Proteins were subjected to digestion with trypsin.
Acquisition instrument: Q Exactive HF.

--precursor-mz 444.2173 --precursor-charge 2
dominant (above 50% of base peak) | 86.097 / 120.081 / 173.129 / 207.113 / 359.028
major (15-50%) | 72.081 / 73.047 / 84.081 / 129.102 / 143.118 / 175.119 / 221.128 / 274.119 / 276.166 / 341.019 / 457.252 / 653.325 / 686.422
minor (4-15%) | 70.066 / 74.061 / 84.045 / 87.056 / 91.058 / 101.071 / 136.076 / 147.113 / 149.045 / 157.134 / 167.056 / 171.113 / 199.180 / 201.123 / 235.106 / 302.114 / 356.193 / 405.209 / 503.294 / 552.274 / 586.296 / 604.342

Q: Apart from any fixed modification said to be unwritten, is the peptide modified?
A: Negative.

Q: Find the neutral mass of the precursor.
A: Taking the proton mass 1.00728 off the m/z and then multiplying by 2 gives 886.420 Da.

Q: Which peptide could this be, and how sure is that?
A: SFTFETR
Estimated confidence: high

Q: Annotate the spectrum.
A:
a2 207.113
imm(F) 120.081
y5 653.325
y1 175.119
y2 276.166
y4 552.274
y3 405.209
b2 235.106
imm(E-H2O) 84.045
imm(T) 74.061

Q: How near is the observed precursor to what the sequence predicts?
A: Calc. m/z 444.2165, error +1.8 ppm.